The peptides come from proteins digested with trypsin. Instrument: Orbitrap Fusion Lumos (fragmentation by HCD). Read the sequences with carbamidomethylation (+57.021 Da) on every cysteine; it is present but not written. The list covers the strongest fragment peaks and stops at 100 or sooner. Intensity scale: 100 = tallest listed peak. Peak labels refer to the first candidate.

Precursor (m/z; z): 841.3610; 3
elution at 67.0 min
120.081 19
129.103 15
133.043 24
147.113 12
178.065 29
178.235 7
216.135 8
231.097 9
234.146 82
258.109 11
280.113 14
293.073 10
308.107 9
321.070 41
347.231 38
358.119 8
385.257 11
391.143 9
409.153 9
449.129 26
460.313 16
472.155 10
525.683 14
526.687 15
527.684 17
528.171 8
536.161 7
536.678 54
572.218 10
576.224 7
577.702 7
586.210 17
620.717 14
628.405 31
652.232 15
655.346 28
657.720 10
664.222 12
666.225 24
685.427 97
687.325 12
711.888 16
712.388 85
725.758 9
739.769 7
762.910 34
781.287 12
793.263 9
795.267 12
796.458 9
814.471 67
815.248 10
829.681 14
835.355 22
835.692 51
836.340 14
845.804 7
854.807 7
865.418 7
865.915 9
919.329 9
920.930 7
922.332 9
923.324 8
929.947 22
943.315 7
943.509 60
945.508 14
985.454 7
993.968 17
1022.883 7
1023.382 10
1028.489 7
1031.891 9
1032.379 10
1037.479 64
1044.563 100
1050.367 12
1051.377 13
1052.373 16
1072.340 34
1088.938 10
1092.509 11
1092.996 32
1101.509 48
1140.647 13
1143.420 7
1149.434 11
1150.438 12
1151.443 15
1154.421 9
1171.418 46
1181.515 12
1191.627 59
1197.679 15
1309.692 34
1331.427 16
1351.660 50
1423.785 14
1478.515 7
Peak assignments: 147.113 [y1] | 234.146 [y2] | 347.231 [y3] | 460.313 [y4] | 628.405 [y6] | 685.427 [y7] | 814.471 [y8] | 943.509 [y9] | 1044.563 [y10] | 1191.627 [y11] | 1351.660 [y12] | 865.418 [y15 2+] | 993.968 [y17 2+] | 1037.479 [y18 2+] | 1101.509 [y19 2+] | 1181.515 [y20 2+] | 321.070 [b2] | 449.129 [b3] | 536.161 [b4] | 664.222 [b5] | 793.263 [b6] | 1072.340 [b8] | 1171.418 [b9] | 1478.515 [b11] | 129.103 [y1-H2O] | 216.135 [y2-H2O] | 796.458 [y8-H2O] | 920.930 [y16-H2O 2+] | 985.454 [y17-NH3 2+] | 1092.509 [y19-H2O 2+] | 1092.996 [y19-NH3 2+] | 133.043 [a1] | 293.073 [a2] | 1143.420 [a9] | 835.355 [parent-H2O 3+] | 835.692 [parent-NH3 3+] | 231.097 [int TE] | 258.109 [int QE] | 280.113 [int CF-CO] | 308.107 [int CF] | 391.143 [int CFT-H2O] | 409.153 [int CFT] | 120.081 [immonium F] | 865.915 [y15 2+ M+1]
Assignment: CCQSQEQEVCFTEEGPALISK with a sodium ion in place of a proton (+21.982 Da) (unlocalised)
ID confidence: 90%
Close rivals: none in contention
Neutral mass: 2521.061 Da